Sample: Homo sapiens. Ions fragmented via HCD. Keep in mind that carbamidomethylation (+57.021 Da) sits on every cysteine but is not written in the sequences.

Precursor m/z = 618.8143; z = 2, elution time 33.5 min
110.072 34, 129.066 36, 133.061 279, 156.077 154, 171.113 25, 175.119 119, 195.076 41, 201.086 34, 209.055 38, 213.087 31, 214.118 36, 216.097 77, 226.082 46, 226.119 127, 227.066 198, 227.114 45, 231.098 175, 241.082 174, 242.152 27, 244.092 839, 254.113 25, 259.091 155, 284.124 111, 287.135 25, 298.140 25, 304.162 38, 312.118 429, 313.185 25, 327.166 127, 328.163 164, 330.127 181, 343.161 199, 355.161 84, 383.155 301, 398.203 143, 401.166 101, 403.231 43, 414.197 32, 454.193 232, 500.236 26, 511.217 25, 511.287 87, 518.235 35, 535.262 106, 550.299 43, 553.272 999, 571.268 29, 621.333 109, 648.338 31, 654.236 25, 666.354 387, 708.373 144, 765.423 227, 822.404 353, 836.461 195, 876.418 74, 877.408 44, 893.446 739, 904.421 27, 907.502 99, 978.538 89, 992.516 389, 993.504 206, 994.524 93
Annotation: [(156.077, "y1"), (227.114, "y2"), (328.163, "y3"), (553.272, "y5"), (666.354, "y6"), (765.423, "y7"), (836.461, "y8"), (907.502, "y9"), (978.538, "y10"), (259.091, "b2"), (330.127, "b3"), (401.166, "b4"), (571.268, "b6"), (535.262, "y5-H2O"), (648.338, "y6-H2O"), (241.082, "b2-H2O"), (312.118, "b3-H2O"), (383.155, "b4-H2O"), (454.193, "b5-H2O"), (992.516, "b10-H2O"), (993.504, "b10-NH3"), (231.098, "a2"), (171.113, "internal AV"), (201.086, "internal EA"), (214.118, "internal AAA"), (226.119, "internal PQ"), (313.185, "internal AAAV"), (327.166, "internal PQT"), (343.161, "internal EAAA"), (398.203, "internal PQTA"), (110.072, "immonium H")]
Proposed peptide: EEAAAVLPQTAH - 0.99
Mods: none | Elemental formula: C53H85N15O19 | Calculated monoisotopic mass: 1235.6146 Da | Matched intensity: 59% | Cleavages seen: 9 of 11 | Order taken from the database: P8-Q9